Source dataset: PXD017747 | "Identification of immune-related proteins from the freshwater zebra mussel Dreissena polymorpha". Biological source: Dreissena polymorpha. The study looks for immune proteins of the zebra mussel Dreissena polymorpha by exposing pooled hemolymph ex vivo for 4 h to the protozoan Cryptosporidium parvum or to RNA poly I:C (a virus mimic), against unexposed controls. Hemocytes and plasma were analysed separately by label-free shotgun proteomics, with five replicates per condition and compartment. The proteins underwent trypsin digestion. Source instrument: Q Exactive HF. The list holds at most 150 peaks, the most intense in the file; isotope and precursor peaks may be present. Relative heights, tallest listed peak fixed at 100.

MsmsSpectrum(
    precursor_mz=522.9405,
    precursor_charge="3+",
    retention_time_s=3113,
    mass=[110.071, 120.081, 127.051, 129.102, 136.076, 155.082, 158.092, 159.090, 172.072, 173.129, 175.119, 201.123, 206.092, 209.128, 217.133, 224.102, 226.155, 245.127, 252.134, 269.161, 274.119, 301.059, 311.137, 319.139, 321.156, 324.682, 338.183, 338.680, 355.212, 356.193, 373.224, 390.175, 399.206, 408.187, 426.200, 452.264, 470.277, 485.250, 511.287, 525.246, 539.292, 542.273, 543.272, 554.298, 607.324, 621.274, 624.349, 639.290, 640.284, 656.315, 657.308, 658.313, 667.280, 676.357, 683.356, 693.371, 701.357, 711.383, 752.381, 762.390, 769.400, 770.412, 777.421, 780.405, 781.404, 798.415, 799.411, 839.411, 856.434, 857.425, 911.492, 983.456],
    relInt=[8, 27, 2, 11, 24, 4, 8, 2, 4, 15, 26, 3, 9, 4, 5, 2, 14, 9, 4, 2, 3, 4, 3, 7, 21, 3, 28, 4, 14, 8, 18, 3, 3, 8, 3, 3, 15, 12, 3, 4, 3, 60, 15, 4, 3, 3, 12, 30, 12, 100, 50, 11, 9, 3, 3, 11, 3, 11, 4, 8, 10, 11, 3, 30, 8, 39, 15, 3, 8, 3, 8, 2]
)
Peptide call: KPFPPGSSINGFYR (0.99)
Modifications: none | Monoisotopic mass: 1565.7991 Da | Precursor mass error: +0.4 ppm | Matched intensity: 77% | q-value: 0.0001 | Protein match: NTR domain-containing protein (DPMN_172131, A0A9D4E2J1) | Residues whose order the peaks leave open: K1-P2, P5-G6
Matched peaks:
immonium F 120.081
immonium Y 136.076
int(PG) 155.082
y1-NH3 158.092
int(NG) 172.072
int(SI-CO) 173.129
y1 175.119
int(SI) 201.123
b2-NH3 209.128
int(PF-CO) 217.133
b2 226.155
int(PF) 245.127
int(PPG) 252.134
int(FY) 311.137
int(NGF) 319.139
y2-NH3 321.156
y2 338.183
b3-H2O 355.212
b7^2 356.193
b3 373.224
int(PPGSS) 426.200
b4-H2O 452.264
b4 470.277
y3 485.250
y4-NH3 525.246
y4 542.273
y4 13C 543.272
b6-NH3 607.324
b6 624.349
y5-NH3 639.290
y5 656.315
b7-H2O 693.371
b7 711.383
y6 769.400
b8-H2O 780.405
b8-H2O 13C 781.404
b8 798.415
b8 13C 799.411
y7-NH3 839.411
y7 856.434
b9 911.492
y9-NH3 983.456